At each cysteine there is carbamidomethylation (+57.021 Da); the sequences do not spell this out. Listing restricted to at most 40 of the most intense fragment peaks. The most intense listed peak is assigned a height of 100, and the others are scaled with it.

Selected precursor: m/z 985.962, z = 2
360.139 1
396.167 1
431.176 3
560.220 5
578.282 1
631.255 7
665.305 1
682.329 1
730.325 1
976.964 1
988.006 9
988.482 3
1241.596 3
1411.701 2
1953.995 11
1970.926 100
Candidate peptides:
#1 [+42.0106]-TDTAEAVPKFEEMFASR, probability 90%
Molecular formula: C86H131N21O30S; Matched intensity: 14%; Bonds covered: 5 of 16; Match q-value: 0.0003; Protein match: RNA guanine-N7 methyltransferase activating subunit (RAMAC, Q9BTL3); Protein positions: 2-18; Protein's organism: Homo sapiens; Residues the ladder does not order: T1-T3, P8-R17
Peak assignments: b3 (360.139) | b4 (431.176) | b5 (560.220) | b6 (631.255) | b7 (730.325) | y10 (1241.596) | y12 (1411.701)

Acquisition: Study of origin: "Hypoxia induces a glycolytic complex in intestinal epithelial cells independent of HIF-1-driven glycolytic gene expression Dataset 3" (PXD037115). In terms of species, the sample is from Homo sapiens. The sample: strain: Caco-2; material: cells. enzyme=trypsin. Recorded on Q Exactive. Multiply charged fragments may be listed at their singly charged m/z, since the data were charge-deconvoluted.